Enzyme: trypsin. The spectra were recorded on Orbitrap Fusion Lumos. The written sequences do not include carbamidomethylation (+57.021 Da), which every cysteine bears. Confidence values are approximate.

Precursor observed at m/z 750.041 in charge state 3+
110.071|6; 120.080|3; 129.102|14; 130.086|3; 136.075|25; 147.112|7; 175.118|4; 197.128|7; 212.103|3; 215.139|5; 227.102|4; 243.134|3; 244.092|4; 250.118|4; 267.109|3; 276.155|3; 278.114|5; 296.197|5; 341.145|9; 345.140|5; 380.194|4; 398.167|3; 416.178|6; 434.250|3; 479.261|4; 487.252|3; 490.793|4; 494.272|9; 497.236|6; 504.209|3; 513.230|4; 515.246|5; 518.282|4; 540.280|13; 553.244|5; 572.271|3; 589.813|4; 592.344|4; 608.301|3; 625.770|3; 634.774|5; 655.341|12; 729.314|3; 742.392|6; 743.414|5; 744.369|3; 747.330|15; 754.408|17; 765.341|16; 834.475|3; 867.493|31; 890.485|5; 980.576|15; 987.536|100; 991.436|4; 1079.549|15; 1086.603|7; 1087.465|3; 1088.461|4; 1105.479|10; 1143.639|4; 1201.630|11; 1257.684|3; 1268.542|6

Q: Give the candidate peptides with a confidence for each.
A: EGTKDYAPENYIIVHELEK
Certainty: 99%

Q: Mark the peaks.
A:
imm(H) 110.071
y1-H2O+ 129.102
y1-NH3+ 130.086
imm(Y) 136.075
y1+ 147.112
EL-CO internal 215.139
PE internal 227.102
EL internal 243.134
EN internal 244.092
NY-CO internal 250.118
HE internal 267.109
y2+ 276.155
NY internal 278.114
PEN internal 341.145
HEL internal 380.194
y7++ 434.250
IVHE internal 479.261
y8++ 490.793
PENY internal 504.209
b5-H2O+ 513.230
y4+ 518.282
b10++ 553.244
b11-H2O++ 625.770
b11++ 634.774
y5+ 655.341
y12++ 742.392
precursor-NH3+++ 744.369
b7-H2O+ 747.330
y6+ 754.408
b7+ 765.341
y7+ 867.493
y8+ 980.576
b9+ 991.436
b10-H2O+ 1087.465
b10-NH3+ 1088.461
b10+ 1105.479
y9+ 1143.639
y10+ 1257.684
b11+ 1268.542

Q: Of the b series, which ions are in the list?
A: b7, b9, b10 and b11.